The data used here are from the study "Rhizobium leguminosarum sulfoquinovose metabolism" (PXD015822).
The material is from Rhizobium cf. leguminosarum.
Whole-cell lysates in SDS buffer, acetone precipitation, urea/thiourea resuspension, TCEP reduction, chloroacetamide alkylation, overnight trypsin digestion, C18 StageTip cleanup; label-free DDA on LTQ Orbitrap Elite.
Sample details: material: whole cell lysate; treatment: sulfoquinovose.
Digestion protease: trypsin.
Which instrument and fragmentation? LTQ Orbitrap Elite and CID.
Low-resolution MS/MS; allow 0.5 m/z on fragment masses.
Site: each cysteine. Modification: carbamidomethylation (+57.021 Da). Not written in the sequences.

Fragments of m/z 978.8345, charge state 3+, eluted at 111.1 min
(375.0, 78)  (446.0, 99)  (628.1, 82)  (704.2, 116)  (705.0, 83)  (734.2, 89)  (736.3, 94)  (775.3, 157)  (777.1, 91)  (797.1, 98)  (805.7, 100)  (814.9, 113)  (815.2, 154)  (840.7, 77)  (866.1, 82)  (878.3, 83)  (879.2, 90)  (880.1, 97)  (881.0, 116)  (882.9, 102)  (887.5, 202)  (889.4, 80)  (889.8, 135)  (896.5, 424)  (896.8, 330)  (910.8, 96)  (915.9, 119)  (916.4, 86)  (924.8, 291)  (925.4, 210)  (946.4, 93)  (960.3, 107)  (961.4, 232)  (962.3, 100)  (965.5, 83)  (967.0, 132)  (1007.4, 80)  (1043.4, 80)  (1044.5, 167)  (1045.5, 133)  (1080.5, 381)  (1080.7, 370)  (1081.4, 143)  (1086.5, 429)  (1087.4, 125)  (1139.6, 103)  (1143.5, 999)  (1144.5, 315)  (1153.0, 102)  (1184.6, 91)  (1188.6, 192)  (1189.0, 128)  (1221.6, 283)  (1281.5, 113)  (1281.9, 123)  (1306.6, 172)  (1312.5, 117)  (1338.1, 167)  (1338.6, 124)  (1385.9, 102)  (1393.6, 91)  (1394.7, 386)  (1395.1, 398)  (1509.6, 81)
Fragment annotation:
628.1	b11^2
775.3	y6
815.2	b15^2
840.7	y15^2
887.5	b16-18^2
896.5	b16^2
915.9	b17-18^2
924.8	b17^2
1080.5	b20^2
1086.5	y9
1087.4	y9 13C
1139.6	b10
1143.5	y10
1144.5	y10 13C
1188.6	b22^2
1281.9	b23^2
1306.6	y11
1338.1	b24^2
1393.6	y12
1395.1	b25^2
Interpretation: RLPELGVNFIDTADSYGPDVSEWLIK (highly likely)
Modifications: none; Formula: C134H204N32O42; Monoisotopic mass: 2933.4811 Da; Precursor mass error: +0.2 ppm; Bonds covered: 11 of 25; Neutral mass: 2933.482 Da